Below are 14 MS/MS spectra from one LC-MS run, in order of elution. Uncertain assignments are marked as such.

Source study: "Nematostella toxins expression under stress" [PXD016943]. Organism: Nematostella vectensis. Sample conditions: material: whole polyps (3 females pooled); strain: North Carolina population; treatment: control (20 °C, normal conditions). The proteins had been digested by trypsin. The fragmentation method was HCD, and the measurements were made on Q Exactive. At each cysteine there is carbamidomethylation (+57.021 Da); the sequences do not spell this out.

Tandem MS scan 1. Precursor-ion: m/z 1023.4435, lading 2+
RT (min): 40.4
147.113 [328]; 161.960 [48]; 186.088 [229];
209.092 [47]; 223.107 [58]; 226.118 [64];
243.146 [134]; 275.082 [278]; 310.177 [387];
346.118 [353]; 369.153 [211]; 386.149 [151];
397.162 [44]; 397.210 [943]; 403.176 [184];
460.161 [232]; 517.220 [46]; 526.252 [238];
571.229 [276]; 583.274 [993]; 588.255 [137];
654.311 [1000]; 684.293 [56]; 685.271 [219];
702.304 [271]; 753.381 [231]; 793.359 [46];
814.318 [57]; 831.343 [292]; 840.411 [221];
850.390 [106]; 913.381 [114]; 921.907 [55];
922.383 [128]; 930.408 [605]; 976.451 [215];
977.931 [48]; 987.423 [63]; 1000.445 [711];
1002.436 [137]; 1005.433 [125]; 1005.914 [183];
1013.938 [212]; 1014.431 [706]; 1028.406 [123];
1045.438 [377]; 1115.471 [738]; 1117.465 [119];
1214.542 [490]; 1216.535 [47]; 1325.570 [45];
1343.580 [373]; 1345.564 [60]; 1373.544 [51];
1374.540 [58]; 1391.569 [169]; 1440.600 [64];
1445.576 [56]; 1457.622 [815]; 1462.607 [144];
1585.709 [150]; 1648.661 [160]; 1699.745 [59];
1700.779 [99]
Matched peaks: 654.311 = y6, 583.274 = y5, 397.210 = y3, 1457.622 = y13, 1115.471 = y10, 1000.445 = y9, 1014.431 = precursor-17(2+), 930.408 = b8, 1214.542 = y11, 310.177 = y2, 1045.438 = b9, 1343.580 = y12, 346.118 = b3, 147.113 = y1, 831.343 = b7, 275.082 = internal-NC, 571.229 = b5-17, 702.304 = b6, 526.252 = y4, 460.161 = b4, 753.381 = y7, 186.088 = b2, 840.411 = y8, 685.271 = b6-17, 1013.938 = precursor-18(2+), 403.176 = internal-CNK, 1391.569 = b12, 1648.661 = b15, 1585.709 = y14, 1462.607 = b13, 588.255 = b5, 243.146 = internal-NK, 1028.406 = b9-17, 913.381 = b8-17, 850.390 = y15(2+), 1440.600 = y13-17, 987.423 = y17(2+), 1699.745 = y15, 1374.540 = b12-17, 814.318 = b7-17, 684.293 = b6-18, 1445.576 = b13-17, 1373.544 = b12-18, 793.359 = y14(2+), 517.220 = internal-NCNK, 1325.570 = y12-18
Putative peptide: ANCNKNEVDCSVAGESYK with an M+1 precursor
How sure: 99%
Modifications: only the fixed ones; Calculated mass: 2043.8626 Da; Matched intensity: 88%

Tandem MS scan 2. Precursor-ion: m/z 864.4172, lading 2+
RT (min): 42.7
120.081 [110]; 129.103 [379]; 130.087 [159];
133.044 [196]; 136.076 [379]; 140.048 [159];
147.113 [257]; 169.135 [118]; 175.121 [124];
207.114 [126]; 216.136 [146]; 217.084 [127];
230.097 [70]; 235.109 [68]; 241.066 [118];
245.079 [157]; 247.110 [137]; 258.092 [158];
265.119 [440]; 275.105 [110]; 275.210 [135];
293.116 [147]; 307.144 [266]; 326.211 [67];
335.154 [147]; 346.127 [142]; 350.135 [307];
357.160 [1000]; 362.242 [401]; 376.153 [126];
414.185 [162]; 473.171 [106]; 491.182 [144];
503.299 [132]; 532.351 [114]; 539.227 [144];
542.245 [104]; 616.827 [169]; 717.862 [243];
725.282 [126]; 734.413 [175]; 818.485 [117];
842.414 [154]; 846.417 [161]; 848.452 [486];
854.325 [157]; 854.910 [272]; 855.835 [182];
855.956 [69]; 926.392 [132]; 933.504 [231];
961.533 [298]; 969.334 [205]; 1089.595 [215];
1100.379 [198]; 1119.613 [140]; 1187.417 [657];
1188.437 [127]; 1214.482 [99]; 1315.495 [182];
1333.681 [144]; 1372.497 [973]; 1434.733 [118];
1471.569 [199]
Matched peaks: 848.452 = y8, 265.119 = a2, 362.242 = y3, 129.103 = y1-18, 136.076 = imm(Y), 961.533 = y9, 854.910 = precursor-18(2+), 147.113 = y1, 717.862 = y13(2+), 1089.595 = y10, 734.413 = y7, 130.087 = y1-17, 293.116 = b2, 1333.681 = y12, 491.182 = b4-18, 346.127 = internal-TDE, 275.210 = y2, 376.153 = b3-18, 1434.733 = y13, 532.351 = y5, 275.105 = b2-18
Putative peptide: EYTDEQLNSDAVSKK with an M+1 precursor
How sure: 99%
Modifications: none; Calculated mass: 1725.8057 Da; Matched intensity: 36%

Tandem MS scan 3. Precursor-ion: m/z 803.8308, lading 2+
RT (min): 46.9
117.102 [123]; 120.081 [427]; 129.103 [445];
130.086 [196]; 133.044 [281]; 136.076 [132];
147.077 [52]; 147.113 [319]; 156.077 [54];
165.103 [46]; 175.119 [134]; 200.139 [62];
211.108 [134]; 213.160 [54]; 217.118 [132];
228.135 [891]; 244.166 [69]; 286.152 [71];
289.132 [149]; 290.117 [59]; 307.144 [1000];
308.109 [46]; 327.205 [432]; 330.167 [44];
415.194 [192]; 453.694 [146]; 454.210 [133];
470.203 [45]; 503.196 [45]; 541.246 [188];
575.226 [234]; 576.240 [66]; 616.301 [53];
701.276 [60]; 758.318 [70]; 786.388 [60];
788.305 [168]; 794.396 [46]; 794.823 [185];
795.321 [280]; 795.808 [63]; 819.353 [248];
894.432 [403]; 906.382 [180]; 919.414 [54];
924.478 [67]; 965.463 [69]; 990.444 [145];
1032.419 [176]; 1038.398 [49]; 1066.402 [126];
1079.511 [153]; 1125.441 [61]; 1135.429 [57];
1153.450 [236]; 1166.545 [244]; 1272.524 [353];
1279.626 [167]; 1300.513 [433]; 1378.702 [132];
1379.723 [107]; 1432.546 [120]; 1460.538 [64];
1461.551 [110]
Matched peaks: 307.144 = y2, 129.103 = y1-18, 1300.513 = b10, 120.081 = imm(F), 1272.524 = a10, 147.113 = y1, 133.044 = imm(C(cam)), 795.321 = precursor-17(2+), 819.353 = b6, 1153.450 = b9, 575.226 = b4, 130.086 = y1-17, 415.194 = b3, 541.246 = y4, 794.823 = precursor-18(2+), 906.382 = b7, 1032.419 = y8, 788.305 = y6, 289.132 = y2-18, 453.694 = b7(2+), 454.210 = y3, 1066.402 = b8, 1432.546 = y11-18, 1461.551 = b11+i, 286.152 = b2, 1460.538 = b11, 1125.441 = a9, 701.276 = y5, 290.117 = y2-17, 1135.429 = b9-18, 308.109 = internal-FC
Putative peptide: REECPFSCSFCK
How sure: 99%
Modifications: only the fixed ones; Calculated mass: 1605.6374 Da; Matched intensity: 61%

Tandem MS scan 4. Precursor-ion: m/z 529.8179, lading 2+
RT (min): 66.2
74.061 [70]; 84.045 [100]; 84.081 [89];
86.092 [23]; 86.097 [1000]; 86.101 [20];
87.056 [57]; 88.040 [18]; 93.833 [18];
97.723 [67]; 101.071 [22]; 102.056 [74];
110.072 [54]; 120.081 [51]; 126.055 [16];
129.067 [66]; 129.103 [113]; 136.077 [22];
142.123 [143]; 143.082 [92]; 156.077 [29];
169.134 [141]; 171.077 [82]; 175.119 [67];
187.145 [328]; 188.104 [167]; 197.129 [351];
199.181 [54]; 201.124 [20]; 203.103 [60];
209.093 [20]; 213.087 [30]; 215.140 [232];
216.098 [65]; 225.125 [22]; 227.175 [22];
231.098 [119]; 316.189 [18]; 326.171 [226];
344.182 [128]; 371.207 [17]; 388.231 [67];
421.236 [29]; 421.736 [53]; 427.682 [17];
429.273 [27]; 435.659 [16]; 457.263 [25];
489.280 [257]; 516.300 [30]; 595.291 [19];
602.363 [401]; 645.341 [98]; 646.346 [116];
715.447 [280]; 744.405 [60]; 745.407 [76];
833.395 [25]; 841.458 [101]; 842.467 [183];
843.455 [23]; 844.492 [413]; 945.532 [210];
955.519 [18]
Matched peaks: 86.097 = imm(L/I), 844.492 = y7, 602.363 = y5, 197.129 = b2-18, 187.145 = a2, 715.447 = y6, 489.280 = y4, 215.140 = b2, 326.171 = b3-18, 945.532 = y8, 188.104 = internal-TN-28, 344.182 = b3, 231.098 = internal-TE, 84.045 = imm(E-18), 102.056 = imm(E), 74.061 = imm(T), 175.119 = y1, 388.231 = y3, 216.098 = internal-TN, 203.103 = internal-TE-28, 87.056 = imm(N), 199.181 = internal-II-28, 213.087 = internal-TE-18, 429.273 = a4, 457.263 = b4, 227.175 = internal-II, 316.189 = a3, 371.207 = y3-17
Putative peptide: ITEIITNVR
How sure: 99%
Modifications: none; Calculated mass: 1057.6132 Da; Matched intensity: 71%

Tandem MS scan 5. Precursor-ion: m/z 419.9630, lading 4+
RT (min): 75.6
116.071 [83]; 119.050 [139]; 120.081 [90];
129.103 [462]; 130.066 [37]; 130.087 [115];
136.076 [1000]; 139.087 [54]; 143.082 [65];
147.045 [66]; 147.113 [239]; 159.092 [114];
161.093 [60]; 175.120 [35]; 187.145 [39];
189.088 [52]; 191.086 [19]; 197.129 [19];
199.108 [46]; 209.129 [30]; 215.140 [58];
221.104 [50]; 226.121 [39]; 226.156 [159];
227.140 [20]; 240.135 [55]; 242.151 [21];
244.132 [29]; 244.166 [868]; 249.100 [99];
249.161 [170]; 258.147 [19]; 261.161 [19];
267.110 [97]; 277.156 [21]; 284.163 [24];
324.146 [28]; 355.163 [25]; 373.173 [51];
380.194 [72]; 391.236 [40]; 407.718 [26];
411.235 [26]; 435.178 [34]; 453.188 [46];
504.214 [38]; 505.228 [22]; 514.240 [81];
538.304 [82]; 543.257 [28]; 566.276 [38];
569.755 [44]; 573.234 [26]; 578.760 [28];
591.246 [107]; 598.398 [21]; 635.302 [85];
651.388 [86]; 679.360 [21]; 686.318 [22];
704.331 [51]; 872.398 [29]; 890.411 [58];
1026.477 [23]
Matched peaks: 136.076 = imm(Y), 244.166 = y2, 129.103 = y1-18, 147.113 = y1, 249.161 = a2, 226.156 = y2-18, 130.087 = y1-17, 159.092 = imm(W), 249.100 = internal-EH-18, 267.110 = internal-EH, 380.194 = internal-LEH, 240.135 = internal-EK-18, 373.173 = internal-EKD, 453.188 = internal-EHW, 566.276 = internal-LEHW, 504.214 = internal-MEKD, 435.178 = internal-EHW-18, 244.132 = internal-KD, 324.146 = internal-HW, 543.257 = b4, 355.163 = internal-EKD-18, 277.156 = b2, 227.140 = y2-17, 258.147 = internal-EK
Putative peptide: YLEHWLSMEKDPK with an M+1 precursor
How sure: 55%

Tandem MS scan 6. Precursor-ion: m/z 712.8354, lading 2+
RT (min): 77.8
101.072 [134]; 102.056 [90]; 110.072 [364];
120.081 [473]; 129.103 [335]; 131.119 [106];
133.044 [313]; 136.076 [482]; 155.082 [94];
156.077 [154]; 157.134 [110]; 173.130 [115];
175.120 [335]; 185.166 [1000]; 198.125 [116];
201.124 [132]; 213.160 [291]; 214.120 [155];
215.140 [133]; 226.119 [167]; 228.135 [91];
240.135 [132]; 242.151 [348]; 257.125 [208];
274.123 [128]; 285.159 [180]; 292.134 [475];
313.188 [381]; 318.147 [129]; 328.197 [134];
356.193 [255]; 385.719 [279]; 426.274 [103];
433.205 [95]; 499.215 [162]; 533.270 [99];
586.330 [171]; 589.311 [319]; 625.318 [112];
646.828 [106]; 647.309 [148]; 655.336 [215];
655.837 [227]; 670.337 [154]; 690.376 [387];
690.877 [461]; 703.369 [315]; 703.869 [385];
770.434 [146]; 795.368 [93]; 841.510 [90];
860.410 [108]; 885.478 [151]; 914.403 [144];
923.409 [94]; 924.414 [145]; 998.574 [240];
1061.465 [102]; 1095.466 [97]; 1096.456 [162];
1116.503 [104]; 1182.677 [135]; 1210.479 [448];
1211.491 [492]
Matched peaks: 185.166 = a2, 1211.491 = y10+i, 120.081 = imm(F), 1210.479 = y10, 175.120 = y1, 213.160 = b2, 647.309 = y5, 924.414 = y7+i, 1095.466 = y9, 433.205 = y3, 923.409 = y7, 102.056 = imm(E)
Putative peptide: VIDGDEFVDEER with an M+2 precursor
How sure: 70%

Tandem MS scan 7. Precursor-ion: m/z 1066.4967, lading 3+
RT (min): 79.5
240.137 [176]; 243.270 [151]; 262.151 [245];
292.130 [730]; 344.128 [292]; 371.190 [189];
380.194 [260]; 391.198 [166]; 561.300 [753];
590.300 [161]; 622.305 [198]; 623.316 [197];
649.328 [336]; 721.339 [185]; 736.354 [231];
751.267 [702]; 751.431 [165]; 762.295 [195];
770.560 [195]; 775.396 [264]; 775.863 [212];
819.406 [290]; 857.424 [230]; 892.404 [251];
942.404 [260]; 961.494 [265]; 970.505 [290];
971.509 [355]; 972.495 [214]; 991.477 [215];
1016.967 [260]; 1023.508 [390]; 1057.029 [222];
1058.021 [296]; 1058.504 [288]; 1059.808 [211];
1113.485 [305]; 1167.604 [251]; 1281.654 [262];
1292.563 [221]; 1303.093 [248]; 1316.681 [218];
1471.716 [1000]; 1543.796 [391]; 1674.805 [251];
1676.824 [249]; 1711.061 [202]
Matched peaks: 561.300 = y4, 292.130 = b2, 971.509 = b8+i, 970.505 = b8, 775.396 = y6, 380.194 = internal-IHE, 857.424 = b7, 1292.563 = y11, 1059.808 = precursor-17(3+), 391.198 = b3
Putative peptide: YQVSIHEIPDEPEHDIEEGSDVDEREK with an M+3 precursor
How sure: 90%
Modifications: none; Calculated mass: 3193.4324 Da; Matched intensity: 26%

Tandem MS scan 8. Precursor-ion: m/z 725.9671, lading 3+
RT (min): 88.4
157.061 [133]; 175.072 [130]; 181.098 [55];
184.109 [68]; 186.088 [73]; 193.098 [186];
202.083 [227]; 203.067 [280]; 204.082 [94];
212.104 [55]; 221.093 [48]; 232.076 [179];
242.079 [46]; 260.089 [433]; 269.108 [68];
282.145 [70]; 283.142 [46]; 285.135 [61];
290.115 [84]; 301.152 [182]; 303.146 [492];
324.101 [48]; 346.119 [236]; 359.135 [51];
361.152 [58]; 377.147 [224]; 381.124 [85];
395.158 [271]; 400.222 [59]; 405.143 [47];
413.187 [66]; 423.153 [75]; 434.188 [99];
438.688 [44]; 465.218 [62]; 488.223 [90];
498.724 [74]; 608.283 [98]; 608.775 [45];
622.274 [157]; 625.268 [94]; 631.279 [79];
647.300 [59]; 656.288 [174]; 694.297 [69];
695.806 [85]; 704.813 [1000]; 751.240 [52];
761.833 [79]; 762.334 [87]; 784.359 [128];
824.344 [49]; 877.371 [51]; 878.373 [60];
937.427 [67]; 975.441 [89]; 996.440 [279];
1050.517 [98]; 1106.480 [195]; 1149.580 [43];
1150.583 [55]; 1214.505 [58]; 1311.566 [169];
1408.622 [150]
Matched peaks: 704.813 = y12(2+), 303.146 = y2, 260.089 = b3, 203.067 = b2, 996.440 = y8, 395.158 = a4, 346.119 = internal-CAN, 193.098 = internal-GY-28, 232.076 = internal-CA, 656.288 = y11(2+), 1311.566 = y11, 1408.622 = y12, 175.072 = a2, 784.359 = y6, 434.188 = y3, 204.082 = internal-CA-28, 625.268 = internal-PPSMPD, 762.334 = y13(2+)+i, 695.806 = y12-18(2+), 381.124 = internal-GYC, 761.833 = y13(2+), 423.153 = b4, 498.724 = y8(2+), 186.088 = internal-AN, 282.145 = internal-PPS, 694.297 = internal-PDHNVM, 184.109 = internal-NP-28, 269.108 = internal-MH, 413.187 = internal-PPSM, 285.135 = y2-18, 647.300 = y5, 1214.505 = y10, 212.104 = internal-NP, 751.240 = b7-17, 877.371 = y15(2+), 221.093 = internal-GY, 324.101 = internal-YC, 405.143 = b4-18, 283.142 = internal-ANP, 242.079 = b3-18
Putative peptide: SDGYCANPPSMPDHNVMHF
How sure: 99%
Modifications: only the fixed ones; Calculated mass: 2174.8608 Da; Matched intensity: 72%

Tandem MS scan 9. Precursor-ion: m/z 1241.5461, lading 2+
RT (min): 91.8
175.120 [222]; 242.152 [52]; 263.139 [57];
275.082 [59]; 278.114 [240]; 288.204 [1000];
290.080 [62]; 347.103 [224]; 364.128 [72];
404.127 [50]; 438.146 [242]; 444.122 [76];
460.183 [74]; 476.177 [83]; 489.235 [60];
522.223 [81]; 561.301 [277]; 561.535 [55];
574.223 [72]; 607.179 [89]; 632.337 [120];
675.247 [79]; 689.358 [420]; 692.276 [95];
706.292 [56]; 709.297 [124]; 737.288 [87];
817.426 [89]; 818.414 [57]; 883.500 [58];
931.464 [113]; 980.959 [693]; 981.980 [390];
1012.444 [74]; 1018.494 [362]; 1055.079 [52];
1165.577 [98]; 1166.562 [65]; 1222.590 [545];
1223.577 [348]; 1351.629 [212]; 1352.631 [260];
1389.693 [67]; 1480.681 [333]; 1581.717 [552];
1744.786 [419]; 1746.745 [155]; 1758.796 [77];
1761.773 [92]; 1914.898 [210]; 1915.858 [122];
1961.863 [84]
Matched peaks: 288.204 = y2, 1581.717 = y15, 1222.590 = y12, 689.358 = y7, 1744.786 = y16, 1018.494 = y10, 1480.681 = y14, 561.301 = y5, 1352.631 = y13+i, 438.146 = b3, 278.114 = b2, 347.103 = internal-CEG, 175.120 = y1, 1351.629 = y13, 1914.898 = y18, 709.297 = a6, 632.337 = y6, 931.464 = y9, 1165.577 = y11, 817.426 = y8, 607.179 = b5-17, 737.288 = b6, 290.080 = internal-CE, 275.082 = internal-NC, 404.127 = internal-NCE
Putative peptide: YNCEGLYTEEGFSNQGAGTDLR with an M+1 precursor
How sure: 99%
Modifications: only the fixed ones; Calculated mass: 2480.0550 Da; Matched intensity: 66%

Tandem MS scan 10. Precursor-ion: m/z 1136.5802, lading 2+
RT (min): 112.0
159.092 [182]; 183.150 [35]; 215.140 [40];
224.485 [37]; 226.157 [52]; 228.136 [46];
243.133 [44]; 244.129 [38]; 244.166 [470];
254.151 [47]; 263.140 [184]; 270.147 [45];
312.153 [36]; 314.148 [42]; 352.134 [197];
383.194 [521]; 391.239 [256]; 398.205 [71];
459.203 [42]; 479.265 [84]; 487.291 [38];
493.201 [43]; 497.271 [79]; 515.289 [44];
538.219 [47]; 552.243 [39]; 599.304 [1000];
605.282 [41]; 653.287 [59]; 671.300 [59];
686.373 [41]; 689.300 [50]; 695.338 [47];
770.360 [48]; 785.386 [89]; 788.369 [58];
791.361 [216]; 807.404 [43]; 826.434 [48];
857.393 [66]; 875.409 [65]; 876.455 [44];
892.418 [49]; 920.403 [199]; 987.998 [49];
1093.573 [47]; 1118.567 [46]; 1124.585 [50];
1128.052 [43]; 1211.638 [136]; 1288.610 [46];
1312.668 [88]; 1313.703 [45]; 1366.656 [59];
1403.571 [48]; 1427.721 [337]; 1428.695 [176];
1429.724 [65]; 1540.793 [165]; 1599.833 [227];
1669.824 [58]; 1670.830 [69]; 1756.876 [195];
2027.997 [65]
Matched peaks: 244.166 = y2, 1427.721 = y12, 391.239 = y3, 1756.876 = y15, 1540.793 = y13, 1211.638 = y10, 1312.668 = y11, 497.271 = b6-18, 398.205 = b5-18, 1670.830 = y14+i, 875.409 = b17-18(2+), 2027.997 = b19, 1669.824 = y14, 226.157 = y2-18, 1124.585 = y9, 826.434 = b9-18, 228.136 = b3, 515.289 = b6, 487.291 = y4-17
Putative peptide: GLGSTVSEIDTSTFEDKIFPK with an M+1 precursor
How sure: 99%
Modifications: none; Calculated mass: 2270.1318 Da; Matched intensity: 33%

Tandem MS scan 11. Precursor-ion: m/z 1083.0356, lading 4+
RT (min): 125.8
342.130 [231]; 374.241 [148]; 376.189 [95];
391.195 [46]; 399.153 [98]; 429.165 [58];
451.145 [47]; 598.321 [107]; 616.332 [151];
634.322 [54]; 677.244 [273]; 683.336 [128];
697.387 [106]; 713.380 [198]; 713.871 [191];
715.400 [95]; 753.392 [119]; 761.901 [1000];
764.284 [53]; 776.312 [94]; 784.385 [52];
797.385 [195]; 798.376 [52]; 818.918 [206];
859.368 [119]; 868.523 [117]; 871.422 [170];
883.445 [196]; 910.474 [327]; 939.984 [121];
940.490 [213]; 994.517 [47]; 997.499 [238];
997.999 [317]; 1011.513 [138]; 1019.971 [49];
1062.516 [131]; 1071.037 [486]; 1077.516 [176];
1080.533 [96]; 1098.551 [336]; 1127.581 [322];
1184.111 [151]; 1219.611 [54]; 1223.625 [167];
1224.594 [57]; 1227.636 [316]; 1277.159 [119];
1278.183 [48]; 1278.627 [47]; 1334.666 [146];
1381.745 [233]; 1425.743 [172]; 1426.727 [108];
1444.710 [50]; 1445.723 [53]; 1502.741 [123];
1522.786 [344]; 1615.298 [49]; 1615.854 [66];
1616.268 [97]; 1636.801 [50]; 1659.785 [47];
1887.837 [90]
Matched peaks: 761.901 = y13(2+), 1071.037 = y18(2+), 1522.786 = y13, 1098.551 = b9, 910.474 = b7, 1127.581 = y19(2+), 997.999 = y17(2+)+i, 1227.636 = y21(2+), 677.244 = internal-PEDGYD, 997.499 = y17(2+), 342.130 = internal-PED, 940.490 = y16(2+)+i, 818.918 = y14(2+), 713.380 = y12(2+), 883.445 = y15(2+), 797.385 = b6, 1425.743 = y12, 1184.111 = y20(2+), 374.241 = y3, 1334.666 = y23(2+), 1011.513 = b8, 1062.516 = y18-17(2+), 939.984 = y16(2+), 1277.159 = y22(2+), 753.392 = y13-17(2+), 399.153 = internal-PEDG, 1080.533 = b9-18, 376.189 = internal-LFD, 429.165 = internal-SPED, 634.322 = b5, 1444.710 = y25(2+), 1636.801 = y14, 1615.298 = y28(2+), 451.145 = internal-DGYD, 1659.785 = b14, 391.195 = b3
Putative peptide: NIYKDYITSPEDGYDVSLLFDLENPPPESEREQVINK with an M+2 precursor
How sure: 99%
Modifications: none; Calculated mass: 4326.0856 Da; Matched intensity: 71%

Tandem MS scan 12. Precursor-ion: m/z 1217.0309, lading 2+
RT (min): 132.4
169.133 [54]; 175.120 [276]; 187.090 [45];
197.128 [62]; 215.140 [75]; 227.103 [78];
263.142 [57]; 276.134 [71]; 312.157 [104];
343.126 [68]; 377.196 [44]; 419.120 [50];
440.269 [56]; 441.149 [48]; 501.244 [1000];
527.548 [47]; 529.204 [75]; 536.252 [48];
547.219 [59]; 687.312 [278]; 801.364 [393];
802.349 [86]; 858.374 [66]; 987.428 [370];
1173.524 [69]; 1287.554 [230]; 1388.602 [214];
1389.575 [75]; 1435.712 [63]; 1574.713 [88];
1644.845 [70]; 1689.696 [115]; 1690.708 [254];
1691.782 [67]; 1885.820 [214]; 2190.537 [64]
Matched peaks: 501.244 = y4, 801.364 = y7, 987.428 = y8, 687.312 = y6, 175.120 = y1, 1690.708 = y13+i, 1287.554 = y10, 1885.820 = y15, 1388.602 = y11, 1689.696 = y13, 312.157 = internal-PVD, 227.103 = internal-EP, 529.204 = b5-18, 1173.524 = y9, 858.374 = b8, 197.128 = internal-PV, 547.219 = b5, 169.133 = internal-PV-28
Putative peptide: WTDGSPVDWTNWWNGEPNDR with an M+1 precursor
How sure: 99%
Modifications: none; Calculated mass: 2431.0254 Da; Matched intensity: 78%

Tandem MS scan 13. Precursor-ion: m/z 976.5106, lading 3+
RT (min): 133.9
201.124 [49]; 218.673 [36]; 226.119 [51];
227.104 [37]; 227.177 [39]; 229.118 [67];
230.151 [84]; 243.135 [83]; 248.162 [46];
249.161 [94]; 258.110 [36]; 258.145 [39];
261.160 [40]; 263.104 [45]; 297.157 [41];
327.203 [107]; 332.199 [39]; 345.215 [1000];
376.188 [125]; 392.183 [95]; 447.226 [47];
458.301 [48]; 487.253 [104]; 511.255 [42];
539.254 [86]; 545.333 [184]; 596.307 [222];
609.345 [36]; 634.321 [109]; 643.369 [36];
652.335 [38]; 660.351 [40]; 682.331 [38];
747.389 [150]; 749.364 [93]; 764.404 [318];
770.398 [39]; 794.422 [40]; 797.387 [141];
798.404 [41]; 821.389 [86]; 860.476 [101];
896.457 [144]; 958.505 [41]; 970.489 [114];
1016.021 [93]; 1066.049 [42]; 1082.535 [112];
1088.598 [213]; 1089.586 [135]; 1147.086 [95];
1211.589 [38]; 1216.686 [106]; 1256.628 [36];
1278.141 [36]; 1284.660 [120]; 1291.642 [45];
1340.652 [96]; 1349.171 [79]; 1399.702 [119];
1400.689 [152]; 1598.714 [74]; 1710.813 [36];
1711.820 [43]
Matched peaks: 345.215 = y3, 1088.598 = y10, 545.333 = y5, 747.389 = y7, 896.457 = b8, 797.387 = b7, 1284.660 = y22(2+), 1399.702 = y24(2+), 970.489 = precursor-17(3+), 1082.535 = b9, 634.321 = b6, 327.203 = y3-18, 1216.686 = y11, 487.253 = b5, 860.476 = y8, 1340.652 = y23-17(2+), 1147.086 = y19(2+), 1016.021 = y17(2+), 230.151 = b2, 243.135 = internal-EL, 1349.171 = y23(2+), 229.118 = internal-DL, 201.124 = internal-LS, 458.301 = y4, 248.162 = y2, 1291.642 = b22(2+), 1711.820 = b14+i, 660.351 = y6, 227.177 = internal-LL, 1211.589 = b10, 258.110 = internal-EQ, 1710.813 = b14
Putative peptide: KTEGAFYVWEEQELKDLLSDSLPTK with an M+1 precursor
How sure: 90%
Modifications: none; Calculated mass: 2925.4648 Da; Matched intensity: 62%

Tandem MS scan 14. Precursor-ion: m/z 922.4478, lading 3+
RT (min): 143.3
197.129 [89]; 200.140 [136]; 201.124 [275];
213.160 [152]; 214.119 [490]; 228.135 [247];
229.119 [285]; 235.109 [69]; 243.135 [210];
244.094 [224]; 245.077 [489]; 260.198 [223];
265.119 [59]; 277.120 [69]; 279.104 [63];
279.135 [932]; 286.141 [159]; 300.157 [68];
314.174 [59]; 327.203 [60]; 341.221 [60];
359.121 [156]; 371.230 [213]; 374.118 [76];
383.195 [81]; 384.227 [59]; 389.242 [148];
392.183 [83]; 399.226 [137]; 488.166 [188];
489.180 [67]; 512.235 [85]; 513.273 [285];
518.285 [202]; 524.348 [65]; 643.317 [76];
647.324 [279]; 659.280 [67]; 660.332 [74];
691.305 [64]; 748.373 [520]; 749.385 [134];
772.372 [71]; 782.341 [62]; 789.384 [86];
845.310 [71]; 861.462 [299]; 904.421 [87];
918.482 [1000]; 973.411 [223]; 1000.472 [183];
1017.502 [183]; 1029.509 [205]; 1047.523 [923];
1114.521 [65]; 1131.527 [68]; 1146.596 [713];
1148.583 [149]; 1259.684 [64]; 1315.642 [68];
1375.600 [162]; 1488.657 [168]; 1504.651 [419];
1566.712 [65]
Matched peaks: 918.482 = y8, 1047.523 = y9, 1146.596 = y10, 748.373 = y6, 214.119 = b2, 245.077 = internal-ED, 1504.651 = b13, 861.462 = y7, 513.273 = b5, 229.119 = internal-DI, 647.324 = y5, 201.124 = internal-DI-28, 228.135 = internal-NL, 244.094 = internal-NE, 260.198 = y2, 371.230 = y3-18, 243.135 = internal-EI, 1029.509 = y9-18, 518.285 = y4, 488.166 = internal-NEDE, 1017.502 = b9, 1000.472 = b9-17, 1375.600 = b12, 286.141 = internal-VEG, 359.121 = internal-NED, 213.160 = internal-IV, 389.242 = y3, 399.226 = internal-IVEG, 200.140 = internal-NL-28, 904.421 = b8, 789.384 = b7, 374.118 = internal-EDE, 643.317 = b6-17, 660.332 = b6, 277.120 = internal-EF, 1131.527 = b10, 300.157 = internal-LGE, 1114.521 = b10-17, 1259.684 = y11, 327.203 = b3, 384.227 = b4
Putative peptide: VNLGEFEDINEDEIVEGLTEEELK with an M+2 precursor
How sure: 98%
Modifications: none; Calculated mass: 2762.3022 Da; Matched intensity: 78%